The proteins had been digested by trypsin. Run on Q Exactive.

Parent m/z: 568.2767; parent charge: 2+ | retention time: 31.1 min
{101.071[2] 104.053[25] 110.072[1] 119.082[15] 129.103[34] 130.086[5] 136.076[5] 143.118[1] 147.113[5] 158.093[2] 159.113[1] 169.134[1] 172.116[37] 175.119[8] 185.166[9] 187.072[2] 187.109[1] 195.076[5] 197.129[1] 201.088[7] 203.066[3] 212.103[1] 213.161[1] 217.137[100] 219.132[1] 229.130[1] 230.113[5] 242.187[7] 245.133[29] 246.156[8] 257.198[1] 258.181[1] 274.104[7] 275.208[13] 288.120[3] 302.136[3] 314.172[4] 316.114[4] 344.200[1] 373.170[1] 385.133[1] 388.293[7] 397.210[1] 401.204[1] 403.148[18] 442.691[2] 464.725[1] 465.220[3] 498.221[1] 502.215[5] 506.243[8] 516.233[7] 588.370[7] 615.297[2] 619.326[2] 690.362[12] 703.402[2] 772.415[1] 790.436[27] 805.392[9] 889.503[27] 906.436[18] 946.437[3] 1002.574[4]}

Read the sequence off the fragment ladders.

With m/z 568.2767 and charge 2+, the precursor has a neutral mass of 1134.539 Da.

y-ion ladder, read starting at the C-terminus, from H2O plus a proton (19.018):
y1 175.119: +156.101 = R
y2 246.156: +71.037 = A
y4 506.243: +260.087 = a gap that fits E + M (order open)
y5 619.326: +113.083 = L/I
y6 690.362: +71.036 = A
y7 805.392: +115.030 = D
y8 906.436: +101.044 = T
Delta mass, final y ion to intact peptide (MH+): 229.11 = a gap that fits Q + T (order open)

Sequence with mass gaps: <gap 229.11>TDAL<gap 260.087>AR. I and L are not distinguished.

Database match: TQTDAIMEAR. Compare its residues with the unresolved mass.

229.11 Da is TQ, whose residues add up to 229.106.
260.087 Da is ME, whose residues add up to 260.083.
Whole peptide: calculated 1134.534 Da, measured 1134.539.

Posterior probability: 99%
Interpreted peaks:
175.119  y1
246.156  y2
506.243  y4
619.326  y5
690.362  y6
805.392  y7
906.436  y8
230.113  b2
158.093  y1-NH3
229.130  y2-NH3
212.103  b2-H2O
101.071  Q immonium
104.053  M immonium
Likely interfering peptide: MLVSDAELKK/2 at m/z 567.32, with y1 147.113, b2 245.133, y2 275.208, b3 344.200, y3 388.293, y5 588.370, y6 703.402, y7 790.436, y8 889.503